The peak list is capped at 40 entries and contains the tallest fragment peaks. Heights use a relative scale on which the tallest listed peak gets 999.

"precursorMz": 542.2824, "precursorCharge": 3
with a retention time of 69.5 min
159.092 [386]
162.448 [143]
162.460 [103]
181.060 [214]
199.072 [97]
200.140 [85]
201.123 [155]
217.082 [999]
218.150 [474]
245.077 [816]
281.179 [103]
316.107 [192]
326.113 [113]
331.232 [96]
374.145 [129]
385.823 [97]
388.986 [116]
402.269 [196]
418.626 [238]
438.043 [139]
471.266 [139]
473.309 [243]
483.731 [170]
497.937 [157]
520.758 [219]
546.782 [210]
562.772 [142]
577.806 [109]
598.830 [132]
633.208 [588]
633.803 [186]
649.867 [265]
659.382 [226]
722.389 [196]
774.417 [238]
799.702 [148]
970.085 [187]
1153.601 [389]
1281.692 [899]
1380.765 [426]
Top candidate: DEVKLHEDWAALAK
Certainty: secure, 99%
Modifications: none; Chemical formula: C73H113N19O23; Calculated mass: 1623.8257 Da; Mass error: -0.2 ppm; Intensity explained: 61%; Protein: Methylmalonyl-CoA mutase, mitochondrial (LOC113120482, A0A6P6RKZ7); Position in protein: 42-55
What each peak is:
- 159.09: imm W
- 200.14: y2-H2O
- 201.12: y2-NH3
- 217.08: a2
- 218.15: y2
- 245.08: b2
- 331.23: y3
- 402.27: y4
- 473.31: y5
- 483.73: b8++
- 520.76: y9++
- 659.38: y6
- 722.39: b6
- 774.42: y7
- 1153.60: y10
- 1281.69: y11
- 1380.77: y12

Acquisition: Sample species: Carassius carassius. Recorded for this sample: material: brain; extract: phosphopeptides (TiO2 enrichment). Digest: trypsin. The instrument in this experiment was Q Exactive.